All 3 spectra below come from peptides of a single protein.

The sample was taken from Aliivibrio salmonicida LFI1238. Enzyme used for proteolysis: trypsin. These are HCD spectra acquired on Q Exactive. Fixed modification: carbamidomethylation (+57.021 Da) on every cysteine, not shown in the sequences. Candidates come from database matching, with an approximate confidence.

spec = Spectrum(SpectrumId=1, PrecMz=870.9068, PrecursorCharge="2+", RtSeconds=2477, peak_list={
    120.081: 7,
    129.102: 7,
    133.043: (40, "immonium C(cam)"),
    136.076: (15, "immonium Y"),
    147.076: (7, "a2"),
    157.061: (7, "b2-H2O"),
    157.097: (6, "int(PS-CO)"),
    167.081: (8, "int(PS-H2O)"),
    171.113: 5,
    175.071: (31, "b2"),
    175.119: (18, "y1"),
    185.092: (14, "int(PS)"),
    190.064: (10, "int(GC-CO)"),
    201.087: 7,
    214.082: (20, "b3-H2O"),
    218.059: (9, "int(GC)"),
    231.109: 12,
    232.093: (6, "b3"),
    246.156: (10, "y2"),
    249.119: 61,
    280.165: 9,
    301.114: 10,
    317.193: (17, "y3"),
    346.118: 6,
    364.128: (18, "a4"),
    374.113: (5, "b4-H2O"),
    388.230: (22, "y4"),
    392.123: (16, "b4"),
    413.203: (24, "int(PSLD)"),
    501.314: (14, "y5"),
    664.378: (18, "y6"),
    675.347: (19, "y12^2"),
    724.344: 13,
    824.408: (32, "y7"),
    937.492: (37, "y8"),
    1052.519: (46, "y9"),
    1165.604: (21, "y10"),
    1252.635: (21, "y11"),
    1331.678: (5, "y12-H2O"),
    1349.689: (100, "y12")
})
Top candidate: SSGCPSLDLCYLAAAR (confident, 99%)

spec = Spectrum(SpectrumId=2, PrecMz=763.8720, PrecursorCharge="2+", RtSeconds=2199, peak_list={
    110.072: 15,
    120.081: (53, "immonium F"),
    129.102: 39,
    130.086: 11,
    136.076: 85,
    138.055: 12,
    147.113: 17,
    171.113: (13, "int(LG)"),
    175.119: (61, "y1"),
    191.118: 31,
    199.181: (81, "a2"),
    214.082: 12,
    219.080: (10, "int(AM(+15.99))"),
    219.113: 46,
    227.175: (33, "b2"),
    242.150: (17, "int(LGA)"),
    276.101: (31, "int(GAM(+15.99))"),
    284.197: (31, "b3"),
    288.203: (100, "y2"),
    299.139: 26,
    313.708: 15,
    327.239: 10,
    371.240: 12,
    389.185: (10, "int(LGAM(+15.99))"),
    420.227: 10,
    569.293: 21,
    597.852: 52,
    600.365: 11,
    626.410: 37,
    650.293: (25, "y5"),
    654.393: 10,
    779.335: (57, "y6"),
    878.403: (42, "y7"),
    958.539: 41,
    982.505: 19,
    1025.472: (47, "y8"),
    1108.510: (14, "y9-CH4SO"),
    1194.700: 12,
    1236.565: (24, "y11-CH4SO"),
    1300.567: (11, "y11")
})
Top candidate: ILGAM(+15.99)FVECSDIR (confident, 99%)

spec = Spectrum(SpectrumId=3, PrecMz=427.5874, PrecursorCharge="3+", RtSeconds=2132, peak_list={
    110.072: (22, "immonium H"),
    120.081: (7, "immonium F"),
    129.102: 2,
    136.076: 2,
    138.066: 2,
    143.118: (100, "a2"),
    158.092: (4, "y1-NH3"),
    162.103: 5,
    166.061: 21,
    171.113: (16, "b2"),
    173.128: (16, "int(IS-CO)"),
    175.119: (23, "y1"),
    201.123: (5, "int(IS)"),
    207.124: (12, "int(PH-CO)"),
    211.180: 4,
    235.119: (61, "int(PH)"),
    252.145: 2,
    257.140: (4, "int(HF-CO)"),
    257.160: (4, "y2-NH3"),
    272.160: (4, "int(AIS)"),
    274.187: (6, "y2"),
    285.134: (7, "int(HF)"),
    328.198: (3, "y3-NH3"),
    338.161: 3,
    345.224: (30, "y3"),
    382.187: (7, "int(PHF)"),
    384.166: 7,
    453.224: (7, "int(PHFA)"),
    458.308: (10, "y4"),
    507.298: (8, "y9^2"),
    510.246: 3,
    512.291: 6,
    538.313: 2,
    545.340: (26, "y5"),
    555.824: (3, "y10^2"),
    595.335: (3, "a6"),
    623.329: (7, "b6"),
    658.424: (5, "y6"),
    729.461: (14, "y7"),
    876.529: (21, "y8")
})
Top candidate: GIPHFAISIAVR (confident, 99%)

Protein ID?
Inositol-1-monophosphatase (suhB, B6EGX2).

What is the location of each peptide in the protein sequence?
GIPHFAISIAVR (112-123), ILGAMFVECSDIR (188-200), SSGCPSLDLCYLAAAR (201-216).

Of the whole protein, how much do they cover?
That is 41 of 284 residues, so 14%.